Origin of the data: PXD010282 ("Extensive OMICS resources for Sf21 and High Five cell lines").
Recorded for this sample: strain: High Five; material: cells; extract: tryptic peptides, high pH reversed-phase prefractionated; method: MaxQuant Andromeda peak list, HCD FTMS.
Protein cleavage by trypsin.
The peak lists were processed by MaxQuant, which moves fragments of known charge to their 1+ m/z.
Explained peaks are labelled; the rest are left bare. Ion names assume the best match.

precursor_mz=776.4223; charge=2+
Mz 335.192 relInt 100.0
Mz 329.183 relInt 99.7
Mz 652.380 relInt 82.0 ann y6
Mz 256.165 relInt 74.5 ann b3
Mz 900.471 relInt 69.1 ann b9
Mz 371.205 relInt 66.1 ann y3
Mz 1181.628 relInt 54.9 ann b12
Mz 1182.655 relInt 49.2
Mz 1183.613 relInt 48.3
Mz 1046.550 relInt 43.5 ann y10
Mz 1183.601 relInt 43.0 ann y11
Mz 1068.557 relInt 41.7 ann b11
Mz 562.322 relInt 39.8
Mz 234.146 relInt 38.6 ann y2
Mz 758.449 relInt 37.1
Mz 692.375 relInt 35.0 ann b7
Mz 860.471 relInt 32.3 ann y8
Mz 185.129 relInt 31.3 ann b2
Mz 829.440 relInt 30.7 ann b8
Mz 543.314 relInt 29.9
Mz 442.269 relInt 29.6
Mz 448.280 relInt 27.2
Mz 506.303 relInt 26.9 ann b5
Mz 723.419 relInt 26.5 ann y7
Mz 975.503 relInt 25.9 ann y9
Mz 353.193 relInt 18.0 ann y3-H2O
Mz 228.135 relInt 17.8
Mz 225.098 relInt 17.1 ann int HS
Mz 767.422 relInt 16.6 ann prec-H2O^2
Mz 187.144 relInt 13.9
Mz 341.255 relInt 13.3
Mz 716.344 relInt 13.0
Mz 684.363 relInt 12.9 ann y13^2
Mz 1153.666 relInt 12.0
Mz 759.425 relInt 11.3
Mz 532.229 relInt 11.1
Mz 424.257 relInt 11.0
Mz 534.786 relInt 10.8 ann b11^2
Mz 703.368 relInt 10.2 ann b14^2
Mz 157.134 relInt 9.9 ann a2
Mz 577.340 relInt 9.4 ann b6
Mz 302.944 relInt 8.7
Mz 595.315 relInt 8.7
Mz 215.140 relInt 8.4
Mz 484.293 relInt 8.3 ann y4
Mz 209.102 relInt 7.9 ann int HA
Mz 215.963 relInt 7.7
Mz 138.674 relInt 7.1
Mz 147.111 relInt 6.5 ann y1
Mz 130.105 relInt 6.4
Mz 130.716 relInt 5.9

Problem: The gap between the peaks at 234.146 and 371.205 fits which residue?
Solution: The spacing comes out at 137.059. That corresponds to histidine (H), residue mass 137.059.

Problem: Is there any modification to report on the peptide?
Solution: No modification to report.

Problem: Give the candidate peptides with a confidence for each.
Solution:
  LAAIHADHAPAIHSK [secure]